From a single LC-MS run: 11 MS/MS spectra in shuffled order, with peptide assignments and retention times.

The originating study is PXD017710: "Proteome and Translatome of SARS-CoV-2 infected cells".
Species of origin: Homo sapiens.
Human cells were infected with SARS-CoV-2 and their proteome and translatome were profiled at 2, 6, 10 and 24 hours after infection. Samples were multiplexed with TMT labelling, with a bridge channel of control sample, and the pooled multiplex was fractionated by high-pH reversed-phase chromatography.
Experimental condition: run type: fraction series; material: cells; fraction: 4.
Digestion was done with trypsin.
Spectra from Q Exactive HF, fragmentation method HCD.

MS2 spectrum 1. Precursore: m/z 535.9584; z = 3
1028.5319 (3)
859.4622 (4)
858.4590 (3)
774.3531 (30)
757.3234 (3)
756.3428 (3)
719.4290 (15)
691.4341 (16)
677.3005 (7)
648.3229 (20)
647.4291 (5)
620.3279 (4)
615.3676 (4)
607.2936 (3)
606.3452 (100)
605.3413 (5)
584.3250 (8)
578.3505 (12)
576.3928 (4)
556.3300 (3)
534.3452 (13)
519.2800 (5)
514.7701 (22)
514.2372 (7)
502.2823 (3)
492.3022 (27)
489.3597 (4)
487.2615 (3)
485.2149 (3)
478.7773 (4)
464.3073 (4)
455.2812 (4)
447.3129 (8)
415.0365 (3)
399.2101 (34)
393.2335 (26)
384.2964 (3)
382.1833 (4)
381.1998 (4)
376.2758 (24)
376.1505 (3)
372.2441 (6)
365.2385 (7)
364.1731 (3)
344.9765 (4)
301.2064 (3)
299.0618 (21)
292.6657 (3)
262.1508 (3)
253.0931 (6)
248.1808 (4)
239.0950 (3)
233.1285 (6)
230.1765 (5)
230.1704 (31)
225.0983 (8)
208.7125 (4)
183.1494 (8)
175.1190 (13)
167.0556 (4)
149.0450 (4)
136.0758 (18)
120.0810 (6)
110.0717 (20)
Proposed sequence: [TMT6plex]-YVNILPYDHSR - very high
Ions assigned: 175.12 [y1]; 262.15 [y2]; 399.21 [y3]; 514.24 [y4]; 677.30 [y5]; 774.35 [y6]; 393.23 [b1]; 492.30 [b2]; 606.35 [b3]; 719.43 [b4]; 381.20 [y3-H2O]; 382.18 [y3-NH3]; 756.34 [y6-H2O]; 757.32 [y6-NH3]; 365.24 [a1]; 464.31 [a2]; 578.35 [a3]; 691.43 [a4]; 225.10 [internal HS]; 253.09 [internal DH]; 376.15 [internal PYD]; 110.07 [immonium H]; 136.08 [immonium Y]; 230.17 [tag ion]
RT: 65.6 min

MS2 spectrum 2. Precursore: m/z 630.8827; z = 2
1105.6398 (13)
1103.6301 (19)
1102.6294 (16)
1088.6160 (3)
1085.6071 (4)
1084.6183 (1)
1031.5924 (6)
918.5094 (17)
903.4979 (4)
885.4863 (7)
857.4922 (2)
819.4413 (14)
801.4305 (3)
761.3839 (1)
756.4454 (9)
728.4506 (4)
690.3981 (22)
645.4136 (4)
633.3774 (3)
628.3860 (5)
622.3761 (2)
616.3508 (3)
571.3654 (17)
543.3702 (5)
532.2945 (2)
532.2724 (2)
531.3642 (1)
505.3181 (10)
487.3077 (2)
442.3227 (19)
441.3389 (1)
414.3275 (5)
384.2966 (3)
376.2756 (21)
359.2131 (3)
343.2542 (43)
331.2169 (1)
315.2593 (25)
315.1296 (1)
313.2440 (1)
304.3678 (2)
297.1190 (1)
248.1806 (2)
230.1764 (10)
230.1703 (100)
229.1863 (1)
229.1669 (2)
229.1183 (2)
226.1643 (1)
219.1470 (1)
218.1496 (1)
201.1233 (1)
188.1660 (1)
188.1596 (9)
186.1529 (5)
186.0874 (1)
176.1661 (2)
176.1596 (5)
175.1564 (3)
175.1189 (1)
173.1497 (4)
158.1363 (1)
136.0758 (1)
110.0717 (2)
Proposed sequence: [TMT6plex]-LVEGQEK[TMT6plex] - very high
Ions assigned: 376.28 [y1]; 505.32 [y2]; 633.38 [y3]; 690.40 [y4]; 819.44 [y5]; 918.51 [y6]; 343.25 [b1]; 442.32 [b2]; 571.37 [b3]; 628.39 [b4]; 756.45 [b5]; 885.49 [b6]; 487.31 [y2-H2O]; 616.35 [y3-NH3]; 801.43 [y5-H2O]; 315.26 [a1]; 414.33 [a2]; 543.37 [a3]; 728.45 [a5]; 857.49 [a6]; 186.09 [internal GQ]; 201.12 [internal VE-CO]; 229.12 [internal VE]; 297.12 [internal EGQ-H2O]; 315.13 [internal EGQ]; 230.17 [tag ion]
RT: 33.0 min

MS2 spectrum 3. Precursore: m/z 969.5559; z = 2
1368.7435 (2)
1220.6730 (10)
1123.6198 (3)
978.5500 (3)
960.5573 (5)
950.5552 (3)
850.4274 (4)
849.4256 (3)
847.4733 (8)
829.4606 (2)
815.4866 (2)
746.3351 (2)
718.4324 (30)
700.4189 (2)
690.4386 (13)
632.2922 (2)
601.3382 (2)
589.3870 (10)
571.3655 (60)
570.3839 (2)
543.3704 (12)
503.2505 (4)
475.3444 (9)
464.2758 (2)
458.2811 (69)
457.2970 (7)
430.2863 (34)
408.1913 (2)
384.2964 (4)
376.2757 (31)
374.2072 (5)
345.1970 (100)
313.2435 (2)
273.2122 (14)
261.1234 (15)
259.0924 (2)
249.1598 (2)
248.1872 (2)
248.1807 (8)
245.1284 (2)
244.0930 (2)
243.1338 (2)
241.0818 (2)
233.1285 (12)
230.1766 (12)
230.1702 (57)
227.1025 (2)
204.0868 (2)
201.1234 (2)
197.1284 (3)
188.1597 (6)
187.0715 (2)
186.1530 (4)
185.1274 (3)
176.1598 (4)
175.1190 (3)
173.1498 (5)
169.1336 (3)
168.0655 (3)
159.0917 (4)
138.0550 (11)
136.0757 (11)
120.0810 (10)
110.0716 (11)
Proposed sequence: [TMT6plex]-DILFPYIEENVK[TMT6plex] - very high
Ions assigned: 376.28 [y1]; 475.34 [y2]; 589.39 [y3]; 847.47 [y5]; 960.56 [y6]; 1123.62 [y7]; 345.20 [b1]; 458.28 [b2]; 571.37 [b3]; 718.43 [b4]; 815.49 [b5]; 978.55 [b6]; 1220.67 [b8]; 829.46 [y5-H2O]; 700.42 [b4-H2O]; 430.29 [a2]; 543.37 [a3]; 690.44 [a4]; 950.56 [a6]; 233.13 [internal PY-CO]; 241.08 [internal EE-H2O]; 243.13 [internal IE]; 244.09 [internal EN]; 245.13 [internal FP]; 259.09 [internal EE]; 261.12 [internal PY]; 374.21 [internal PYI]; 408.19 [internal FPY]; 503.25 [internal PYIE]; 632.29 [internal PYIEE]; 746.34 [internal PYIEEN]; 120.08 [immonium F]; 136.08 [immonium Y]; 230.17 [tag ion]
RT: 126.0 min

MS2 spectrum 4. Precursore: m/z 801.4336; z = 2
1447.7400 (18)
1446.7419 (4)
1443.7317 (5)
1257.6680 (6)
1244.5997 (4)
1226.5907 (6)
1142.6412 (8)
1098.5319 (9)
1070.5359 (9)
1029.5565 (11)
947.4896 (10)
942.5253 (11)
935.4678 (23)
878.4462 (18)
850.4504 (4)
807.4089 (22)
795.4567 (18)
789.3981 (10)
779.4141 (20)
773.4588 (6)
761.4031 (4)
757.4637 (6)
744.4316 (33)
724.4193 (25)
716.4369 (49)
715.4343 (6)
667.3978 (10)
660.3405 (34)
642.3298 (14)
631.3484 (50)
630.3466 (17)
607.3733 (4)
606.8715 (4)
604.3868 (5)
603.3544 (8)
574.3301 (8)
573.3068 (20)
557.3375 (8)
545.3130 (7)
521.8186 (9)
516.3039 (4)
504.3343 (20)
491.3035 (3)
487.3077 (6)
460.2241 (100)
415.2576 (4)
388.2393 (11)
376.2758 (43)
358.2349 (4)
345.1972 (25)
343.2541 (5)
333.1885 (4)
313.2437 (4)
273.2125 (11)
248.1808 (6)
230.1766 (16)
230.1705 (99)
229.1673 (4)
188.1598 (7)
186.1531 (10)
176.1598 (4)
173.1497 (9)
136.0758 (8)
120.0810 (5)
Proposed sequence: [TMT6plex]-DDLSFAGYQK[TMT6plex] - very high
Ions assigned: 376.28 [y1]; 504.33 [y2]; 667.40 [y3]; 724.42 [y4]; 795.46 [y5]; 942.53 [y6]; 1029.56 [y7]; 1142.64 [y8]; 1257.67 [y9]; 345.20 [b1]; 460.22 [b2]; 573.31 [b3]; 660.34 [b4]; 807.41 [b5]; 878.45 [b6]; 935.47 [b7]; 1098.53 [b8]; 1226.59 [b9]; 487.31 [y2-NH3]; 642.33 [b4-H2O]; 789.40 [b5-H2O]; 545.31 [a3]; 779.41 [a5]; 850.45 [a6]; 1070.54 [a8]; 120.08 [immonium F]; 136.08 [immonium Y]; 230.17 [tag ion]
RT: 72.8 min

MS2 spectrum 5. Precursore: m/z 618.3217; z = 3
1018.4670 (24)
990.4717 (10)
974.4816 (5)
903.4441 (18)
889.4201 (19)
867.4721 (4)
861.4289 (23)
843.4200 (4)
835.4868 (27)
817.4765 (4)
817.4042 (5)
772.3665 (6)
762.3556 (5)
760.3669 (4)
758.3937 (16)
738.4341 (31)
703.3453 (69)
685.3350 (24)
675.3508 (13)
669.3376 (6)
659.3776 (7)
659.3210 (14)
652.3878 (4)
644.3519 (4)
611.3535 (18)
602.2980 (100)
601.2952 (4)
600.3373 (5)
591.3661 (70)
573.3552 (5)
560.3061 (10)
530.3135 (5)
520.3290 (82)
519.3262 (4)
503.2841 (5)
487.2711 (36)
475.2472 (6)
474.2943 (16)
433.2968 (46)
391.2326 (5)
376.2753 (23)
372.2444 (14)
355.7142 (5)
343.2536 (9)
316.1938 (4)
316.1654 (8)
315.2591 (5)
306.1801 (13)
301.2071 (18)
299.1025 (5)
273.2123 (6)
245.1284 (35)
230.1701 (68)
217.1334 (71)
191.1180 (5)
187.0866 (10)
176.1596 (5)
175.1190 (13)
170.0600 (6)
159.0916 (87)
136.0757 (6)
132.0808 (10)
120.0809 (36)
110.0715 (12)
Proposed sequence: [TMT6plex]-AADDTWEPFASGK[TMT6plex] - very high
Ions assigned: 376.28 [y1]; 433.30 [y2]; 520.33 [y3]; 591.37 [y4]; 738.43 [y5]; 835.49 [y6]; 301.21 [b1]; 372.24 [b2]; 487.27 [b3]; 602.30 [b4]; 703.35 [b5]; 889.42 [b6]; 1018.47 [b7]; 573.36 [y4-H2O]; 817.48 [y6-H2O]; 685.34 [b5-H2O]; 273.21 [a1]; 675.35 [a5]; 861.43 [a6]; 990.47 [a7]; 217.13 [internal PF-CO]; 245.13 [internal PF]; 316.17 [internal PFA]; 120.08 [immonium F]; 159.09 [immonium W]; 230.17 [tag ion]
RT: 83.3 min

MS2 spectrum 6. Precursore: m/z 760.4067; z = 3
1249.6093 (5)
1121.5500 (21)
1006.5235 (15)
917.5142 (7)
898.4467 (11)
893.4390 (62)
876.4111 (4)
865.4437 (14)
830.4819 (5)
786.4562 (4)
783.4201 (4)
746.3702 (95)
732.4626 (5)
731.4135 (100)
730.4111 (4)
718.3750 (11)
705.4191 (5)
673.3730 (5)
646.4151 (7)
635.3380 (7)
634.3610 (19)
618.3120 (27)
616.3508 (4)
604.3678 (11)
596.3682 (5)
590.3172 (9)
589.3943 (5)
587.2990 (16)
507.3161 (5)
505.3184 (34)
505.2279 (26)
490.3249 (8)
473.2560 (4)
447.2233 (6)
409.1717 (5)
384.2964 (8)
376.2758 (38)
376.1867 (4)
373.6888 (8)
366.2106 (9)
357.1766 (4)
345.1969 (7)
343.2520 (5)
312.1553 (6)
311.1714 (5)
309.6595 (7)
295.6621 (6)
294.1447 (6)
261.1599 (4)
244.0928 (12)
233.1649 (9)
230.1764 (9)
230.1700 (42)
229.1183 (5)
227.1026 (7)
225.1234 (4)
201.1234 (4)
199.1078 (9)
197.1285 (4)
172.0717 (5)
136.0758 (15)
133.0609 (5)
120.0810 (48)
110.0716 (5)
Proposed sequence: [TMT6plex]-DC[Carbamidomethyl]LQFIDQLSVPEEK[TMT6plex] - very high
Ions assigned: 376.28 [y1]; 505.32 [y2]; 634.36 [y3]; 731.41 [y4]; 366.21 [y4++]; 830.48 [y5]; 917.51 [y6]; 345.20 [b1]; 505.23 [b2]; 618.31 [b3]; 746.37 [b4]; 893.44 [b5]; 1006.52 [b6]; 1121.55 [b7]; 1249.61 [b8]; 616.35 [y3-H2O]; 876.41 [b5-NH3]; 590.32 [a3]; 718.38 [a4]; 865.44 [a5]; 197.13 [internal VP]; 199.11 [internal PE-CO]; 201.12 [internal LS]; 227.10 [internal PE]; 229.12 [internal ID]; 233.16 [internal FI-CO]; 244.09 [internal DQ]; 261.16 [internal FI]; 357.18 [internal IDQ]; 376.19 [internal FID]; 120.08 [immonium F]; 230.17 [tag ion]
RT: 119.3 min

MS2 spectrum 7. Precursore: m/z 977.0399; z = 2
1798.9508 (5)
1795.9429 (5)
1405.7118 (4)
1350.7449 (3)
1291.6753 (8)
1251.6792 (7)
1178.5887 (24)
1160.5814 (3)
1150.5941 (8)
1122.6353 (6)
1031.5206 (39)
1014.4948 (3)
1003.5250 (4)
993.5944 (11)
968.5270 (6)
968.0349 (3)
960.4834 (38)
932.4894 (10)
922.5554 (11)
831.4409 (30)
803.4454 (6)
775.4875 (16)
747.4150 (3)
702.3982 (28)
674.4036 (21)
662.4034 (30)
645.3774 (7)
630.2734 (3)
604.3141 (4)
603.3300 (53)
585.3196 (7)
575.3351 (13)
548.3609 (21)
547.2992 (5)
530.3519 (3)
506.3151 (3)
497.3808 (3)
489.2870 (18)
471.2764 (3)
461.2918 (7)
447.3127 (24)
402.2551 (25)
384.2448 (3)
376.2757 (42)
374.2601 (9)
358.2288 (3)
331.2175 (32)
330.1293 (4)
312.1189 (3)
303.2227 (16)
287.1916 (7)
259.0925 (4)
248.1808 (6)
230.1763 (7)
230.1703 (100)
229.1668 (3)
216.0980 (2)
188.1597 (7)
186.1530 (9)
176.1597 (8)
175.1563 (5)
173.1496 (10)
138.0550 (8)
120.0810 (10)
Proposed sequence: [TMT6plex]-TASNVEEAFINTAK[TMT6plex] - very high
Ions assigned: 376.28 [y1]; 447.31 [y2]; 548.36 [y3]; 662.40 [y4]; 775.49 [y5]; 922.56 [y6]; 993.59 [y7]; 1122.64 [y8]; 1251.68 [y9]; 1350.74 [y10]; 331.22 [b1]; 402.26 [b2]; 489.29 [b3]; 603.33 [b4]; 702.40 [b5]; 831.44 [b6]; 960.48 [b7]; 1031.52 [b8]; 1178.59 [b9]; 1291.68 [b10]; 1405.71 [b11]; 530.35 [y3-H2O]; 645.38 [y4-NH3]; 384.24 [b2-H2O]; 471.28 [b3-H2O]; 585.32 [b4-H2O]; 1014.49 [b8-NH3]; 1160.58 [b9-H2O]; 303.22 [a1]; 374.26 [a2]; 461.29 [a3]; 575.34 [a4]; 674.40 [a5]; 803.45 [a6]; 932.49 [a7]; 1003.53 [a8]; 1150.59 [a9]; 968.03 [precursor-H2O++]; 968.53 [precursor-NH3++]; 216.10 [internal NT]; 259.09 [internal EE]; 312.12 [internal EEA-H2O]; 330.13 [internal EEA]; 120.08 [immonium F]; 230.17 [tag ion]
RT: 85.7 min

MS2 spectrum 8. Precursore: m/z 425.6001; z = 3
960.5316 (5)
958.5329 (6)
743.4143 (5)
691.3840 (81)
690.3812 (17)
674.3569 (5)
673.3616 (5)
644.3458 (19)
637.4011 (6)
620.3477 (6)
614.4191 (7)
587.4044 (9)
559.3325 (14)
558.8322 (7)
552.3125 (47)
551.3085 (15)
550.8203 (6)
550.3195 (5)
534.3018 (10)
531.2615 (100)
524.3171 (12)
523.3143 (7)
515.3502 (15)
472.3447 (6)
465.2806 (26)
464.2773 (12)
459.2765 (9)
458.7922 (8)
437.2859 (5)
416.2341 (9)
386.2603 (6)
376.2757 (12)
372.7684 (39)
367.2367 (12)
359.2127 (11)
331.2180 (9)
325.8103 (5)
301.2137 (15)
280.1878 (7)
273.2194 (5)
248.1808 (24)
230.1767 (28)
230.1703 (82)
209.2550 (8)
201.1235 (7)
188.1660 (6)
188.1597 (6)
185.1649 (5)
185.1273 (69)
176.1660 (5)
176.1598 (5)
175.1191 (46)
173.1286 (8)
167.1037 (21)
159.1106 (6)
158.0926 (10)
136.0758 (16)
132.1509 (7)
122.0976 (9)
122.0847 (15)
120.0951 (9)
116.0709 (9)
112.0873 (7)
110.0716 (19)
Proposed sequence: [TMT6plex]-EGDIVK[TMT6plex]R - very high
Ions assigned: 175.12 [y1]; 372.77 [y4++]; 458.79 [y6++]; 359.21 [b1]; 416.23 [b2]; 531.26 [b3]; 644.35 [b4]; 743.41 [b5]; 158.09 [y1-NH3]; 515.35 [y2-NH3]; 614.42 [y3-NH3]; 331.22 [a1]; 112.09 [immonium R-NH3]; 230.17 [tag ion]
RT: 20.4 min

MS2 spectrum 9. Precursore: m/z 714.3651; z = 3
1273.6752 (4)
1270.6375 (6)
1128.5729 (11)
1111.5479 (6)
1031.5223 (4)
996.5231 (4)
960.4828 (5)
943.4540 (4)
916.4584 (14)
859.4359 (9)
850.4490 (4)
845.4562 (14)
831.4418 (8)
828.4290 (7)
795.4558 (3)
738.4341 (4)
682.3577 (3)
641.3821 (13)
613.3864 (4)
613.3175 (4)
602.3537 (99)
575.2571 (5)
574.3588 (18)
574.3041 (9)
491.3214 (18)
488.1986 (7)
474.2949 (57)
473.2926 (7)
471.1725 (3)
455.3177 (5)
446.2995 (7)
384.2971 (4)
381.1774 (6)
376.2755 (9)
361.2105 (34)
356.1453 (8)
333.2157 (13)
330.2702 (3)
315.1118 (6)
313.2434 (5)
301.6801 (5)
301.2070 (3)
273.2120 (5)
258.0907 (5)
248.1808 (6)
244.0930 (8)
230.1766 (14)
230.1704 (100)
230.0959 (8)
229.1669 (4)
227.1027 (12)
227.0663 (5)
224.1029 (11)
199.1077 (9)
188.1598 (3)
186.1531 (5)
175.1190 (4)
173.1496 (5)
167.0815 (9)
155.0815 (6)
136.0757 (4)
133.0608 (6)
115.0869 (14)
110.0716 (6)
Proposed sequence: [TMT6plex]-MLQPC[Carbamidomethyl]GPPADK[TMT6plex]PEEN - very high
Ions assigned: 133.06 [y1]; 488.20 [y4]; 845.46 [y5]; 960.48 [y6]; 1031.52 [y7]; 1128.57 [y8]; 613.32 [y9++]; 361.21 [b1]; 474.29 [b2]; 602.35 [b3]; 859.44 [b5]; 916.46 [b6]; 244.09 [y2-H2O]; 471.17 [y4-NH3]; 828.43 [y5-NH3]; 943.45 [y6-NH3]; 1111.55 [y8-NH3]; 333.22 [a1]; 446.30 [a2]; 574.36 [a3]; 831.44 [a5]; 155.08 [internal GP]; 199.11 [internal PE-CO]; 227.10 [internal PE]; 230.10 [internal PC[Carbamidomethyl]-CO]; 258.09 [internal PC[Carbamidomethyl]]; 315.11 [internal PC[Carbamidomethyl]G]; 356.15 [internal PEE]; 381.18 [internal PPAD]; 455.32 [internal K[TMT6plex]P]; 473.29 [internal DK[TMT6plex]]; 641.38 [internal PADK[TMT6plex]]; 738.43 [internal PPADK[TMT6plex]]; 230.17 [tag ion]
RT: 60.0 min

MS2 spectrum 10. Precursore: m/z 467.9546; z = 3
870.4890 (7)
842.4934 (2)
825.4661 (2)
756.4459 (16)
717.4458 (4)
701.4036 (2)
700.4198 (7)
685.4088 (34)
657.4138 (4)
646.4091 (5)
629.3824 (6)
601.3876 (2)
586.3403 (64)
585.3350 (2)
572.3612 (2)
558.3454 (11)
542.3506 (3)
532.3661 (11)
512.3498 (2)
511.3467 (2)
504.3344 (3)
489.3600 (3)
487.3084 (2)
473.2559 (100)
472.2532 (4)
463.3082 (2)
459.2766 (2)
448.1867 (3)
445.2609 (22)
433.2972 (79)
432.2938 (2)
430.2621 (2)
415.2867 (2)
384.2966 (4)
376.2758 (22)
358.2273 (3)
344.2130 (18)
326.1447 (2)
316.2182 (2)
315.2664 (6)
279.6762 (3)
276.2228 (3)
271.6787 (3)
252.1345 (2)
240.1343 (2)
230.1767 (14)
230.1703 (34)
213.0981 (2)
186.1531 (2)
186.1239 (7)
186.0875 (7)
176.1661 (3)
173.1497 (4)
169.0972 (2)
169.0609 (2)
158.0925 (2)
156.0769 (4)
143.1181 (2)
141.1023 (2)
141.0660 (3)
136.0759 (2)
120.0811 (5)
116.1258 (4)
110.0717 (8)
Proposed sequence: [TMT6plex]-NEIVANVGK[TMT6plex] - very high
Ions assigned: 376.28 [y1]; 433.30 [y2]; 532.37 [y3]; 646.41 [y4]; 717.45 [y5]; 344.21 [b1]; 473.26 [b2]; 586.34 [b3]; 685.41 [b4]; 756.45 [b5]; 870.49 [b6]; 415.29 [y2-H2O]; 629.38 [y4-NH3]; 700.42 [y5-NH3]; 316.22 [a1]; 445.26 [a2]; 558.35 [a3]; 657.41 [a4]; 842.49 [a6]; 158.09 [internal AN-CO]; 186.09 [internal AN]; 230.17 [tag ion]
RT: 51.2 min

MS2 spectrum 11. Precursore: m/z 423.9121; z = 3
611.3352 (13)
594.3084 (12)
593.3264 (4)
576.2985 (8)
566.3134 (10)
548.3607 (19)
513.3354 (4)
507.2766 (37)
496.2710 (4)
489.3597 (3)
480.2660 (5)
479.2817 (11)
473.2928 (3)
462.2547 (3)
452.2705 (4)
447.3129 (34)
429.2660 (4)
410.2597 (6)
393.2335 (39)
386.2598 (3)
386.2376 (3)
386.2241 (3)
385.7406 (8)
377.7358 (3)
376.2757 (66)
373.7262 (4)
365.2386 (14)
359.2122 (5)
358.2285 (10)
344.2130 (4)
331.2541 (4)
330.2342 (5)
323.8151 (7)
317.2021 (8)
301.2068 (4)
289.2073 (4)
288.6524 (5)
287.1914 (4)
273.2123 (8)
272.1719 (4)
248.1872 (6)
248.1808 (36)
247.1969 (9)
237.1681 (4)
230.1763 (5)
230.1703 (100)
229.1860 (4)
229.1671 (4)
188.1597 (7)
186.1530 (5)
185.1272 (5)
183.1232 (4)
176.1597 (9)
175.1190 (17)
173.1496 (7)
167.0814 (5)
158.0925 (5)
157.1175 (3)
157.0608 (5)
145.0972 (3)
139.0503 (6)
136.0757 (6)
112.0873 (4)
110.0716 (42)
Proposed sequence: [TMT6plex]-YNSQTAK[TMT6plex] - very high
Ions assigned: 376.28 [y1]; 447.31 [y2]; 548.36 [y3]; 393.23 [b1]; 507.28 [b2]; 594.31 [b3]; 576.30 [b3-H2O]; 365.24 [a1]; 479.28 [a2]; 566.31 [a3]; 136.08 [immonium Y]; 230.17 [tag ion]
RT: 16.7 min